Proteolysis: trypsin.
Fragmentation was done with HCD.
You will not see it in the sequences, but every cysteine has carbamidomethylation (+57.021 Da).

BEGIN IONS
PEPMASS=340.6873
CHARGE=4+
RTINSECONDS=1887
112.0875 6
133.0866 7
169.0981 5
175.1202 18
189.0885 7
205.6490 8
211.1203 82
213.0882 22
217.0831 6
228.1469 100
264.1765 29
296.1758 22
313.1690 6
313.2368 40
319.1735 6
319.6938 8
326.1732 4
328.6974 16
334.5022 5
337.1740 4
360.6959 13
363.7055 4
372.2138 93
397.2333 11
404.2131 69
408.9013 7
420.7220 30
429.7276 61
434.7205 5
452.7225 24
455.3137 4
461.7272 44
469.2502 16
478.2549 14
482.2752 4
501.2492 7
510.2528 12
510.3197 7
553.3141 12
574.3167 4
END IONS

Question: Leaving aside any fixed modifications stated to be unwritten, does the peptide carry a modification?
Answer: Yes, specifically oxidation on M9.

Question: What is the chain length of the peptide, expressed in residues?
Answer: The peptide is 11 residues long.

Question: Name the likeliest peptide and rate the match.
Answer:
1) ARLPDSELM(ox)RR (high)

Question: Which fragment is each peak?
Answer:
m/z 112.0875: Imm-R-17
m/z 175.1202: y1
m/z 189.0885: internal SE-28
m/z 211.1203: b2-17
m/z 213.0882: internal PD
m/z 217.0831: internal SE
m/z 228.1469: b2
m/z 264.1765: y4-64^2
m/z 296.1758: y4^2
m/z 313.2368: a3
m/z 326.1732: internal LPD
m/z 328.6974: y5-64^2
m/z 360.6959: y5^2
m/z 372.2138: y6-64^2
m/z 404.2131: y6^2
m/z 429.7276: y7-64^2
m/z 452.7225: y7-18^2
m/z 461.7272: y7^2
m/z 478.2549: y3
m/z 482.2752: internal RLPD
m/z 501.2492: y8-18^2
m/z 510.2528: y8^2
m/z 553.3141: b5
m/z 574.3167: y4-17

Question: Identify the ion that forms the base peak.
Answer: Identity of m/z 228.1469: b2 - the first 2 residues (AR), charge 1+.